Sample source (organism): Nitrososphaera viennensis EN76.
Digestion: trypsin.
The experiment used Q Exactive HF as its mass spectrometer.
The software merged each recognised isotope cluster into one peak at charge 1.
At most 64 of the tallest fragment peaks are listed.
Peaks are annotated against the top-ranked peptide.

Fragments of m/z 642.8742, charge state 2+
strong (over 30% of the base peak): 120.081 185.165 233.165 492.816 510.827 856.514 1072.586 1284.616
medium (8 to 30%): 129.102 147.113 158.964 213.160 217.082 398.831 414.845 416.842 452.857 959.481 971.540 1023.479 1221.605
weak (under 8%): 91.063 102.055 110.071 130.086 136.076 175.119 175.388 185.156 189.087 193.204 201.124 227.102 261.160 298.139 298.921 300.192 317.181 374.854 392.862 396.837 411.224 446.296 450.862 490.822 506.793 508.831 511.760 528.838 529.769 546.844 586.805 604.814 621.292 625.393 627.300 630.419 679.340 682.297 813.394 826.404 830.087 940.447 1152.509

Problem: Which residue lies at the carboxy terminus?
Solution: K = lysine.

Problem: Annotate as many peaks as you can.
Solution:
102.055,imm E
129.102,y1-H2O
130.086,y1-NH3
147.113,y1
185.165,a2
213.160,b2
298.139,int(PEA)
300.192,int(LSV)
411.224,b4-H2O
446.296,y4
630.419,y6
856.514,y8
971.540,y9
1072.586,y10

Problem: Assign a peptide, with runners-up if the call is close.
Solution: LVTDPEALSVIK
Probability correct: 99%

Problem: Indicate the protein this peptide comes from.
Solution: Putative dienelactone hydrolase family (NVIE_024180, A0A060HMH0), residues 187 to 198.

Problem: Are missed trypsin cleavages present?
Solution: None were missed.